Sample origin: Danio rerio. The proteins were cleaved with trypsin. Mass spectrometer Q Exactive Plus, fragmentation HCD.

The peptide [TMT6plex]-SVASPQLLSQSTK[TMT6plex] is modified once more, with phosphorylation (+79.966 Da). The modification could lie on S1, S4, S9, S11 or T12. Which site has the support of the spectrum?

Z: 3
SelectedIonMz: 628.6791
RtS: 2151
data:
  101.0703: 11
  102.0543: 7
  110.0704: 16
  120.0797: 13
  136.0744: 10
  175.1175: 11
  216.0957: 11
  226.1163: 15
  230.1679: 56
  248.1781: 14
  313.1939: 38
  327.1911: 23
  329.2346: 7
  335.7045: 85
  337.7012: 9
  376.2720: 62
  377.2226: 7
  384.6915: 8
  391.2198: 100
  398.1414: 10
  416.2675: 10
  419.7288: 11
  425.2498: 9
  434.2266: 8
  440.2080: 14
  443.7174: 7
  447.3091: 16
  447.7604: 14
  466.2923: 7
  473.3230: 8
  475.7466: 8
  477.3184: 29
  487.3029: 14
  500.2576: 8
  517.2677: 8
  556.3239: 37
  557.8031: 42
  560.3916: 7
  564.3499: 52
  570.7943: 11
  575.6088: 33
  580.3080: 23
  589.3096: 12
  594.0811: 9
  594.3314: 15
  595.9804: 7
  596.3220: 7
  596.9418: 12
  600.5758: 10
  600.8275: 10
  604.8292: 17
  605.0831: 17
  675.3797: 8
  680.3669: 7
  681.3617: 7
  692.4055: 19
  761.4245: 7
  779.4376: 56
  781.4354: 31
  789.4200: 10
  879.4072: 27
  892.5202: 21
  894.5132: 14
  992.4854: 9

S4 bears the modification, and the peptide is [TMT6plex]-SVAS[Phospho]PQLLSQSTK[TMT6plex]. Judged by b2 at 416.2675 and b3 at 487.3029, the fit is to S4 and not to S1. Modification at S4 explains y5 at 779.4376, b6 at 879.4072 and y6 at 892.5202; modification at S9 does not. Modification at S4 explains y3 at 564.3499, y5 at 779.4376 and b6 at 879.4072; modification at S11 does not.

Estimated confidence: 0.99
What each peak is:
101.0703: imm Q
230.1679: cleaved tag
337.7012: y4-H2O++
376.2720: y1
416.2675: b2
477.3184: y2
487.3029: b3
556.3239: b4-H3PO4
564.3499: y3
675.3797: y4-NH3
692.4055: y4
761.4245: y5-H2O
779.4376: y5
781.4354: b6-H3PO4
879.4072: b6
892.5202: y6
894.5132: b7-H3PO4
992.4854: b7